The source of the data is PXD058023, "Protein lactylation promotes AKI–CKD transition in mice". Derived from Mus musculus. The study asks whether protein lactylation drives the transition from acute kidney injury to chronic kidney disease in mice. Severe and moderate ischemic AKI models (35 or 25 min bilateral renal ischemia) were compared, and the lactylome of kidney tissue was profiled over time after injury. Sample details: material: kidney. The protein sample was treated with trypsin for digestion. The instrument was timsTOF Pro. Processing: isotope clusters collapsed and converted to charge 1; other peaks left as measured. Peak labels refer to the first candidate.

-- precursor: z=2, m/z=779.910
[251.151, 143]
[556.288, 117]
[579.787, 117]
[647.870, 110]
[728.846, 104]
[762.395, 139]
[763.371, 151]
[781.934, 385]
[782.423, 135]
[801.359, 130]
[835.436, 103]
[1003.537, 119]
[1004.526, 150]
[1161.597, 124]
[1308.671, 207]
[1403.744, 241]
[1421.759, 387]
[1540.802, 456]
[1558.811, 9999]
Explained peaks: 835.436 y(6) | 1003.537 y(8) | 1161.597 y(10) | 1308.671 y(11) | 1421.759 y(12) | 251.151 b(2) | 556.288 b(5) | 1403.744 b(12) | 1558.811 parent
Proposed sequence: HLFTGPALSK[hydroxyisobutyryl]HQH, tentative, 40%; alternatively other, tentative, 60%
Neutral mass: 1557.805 Da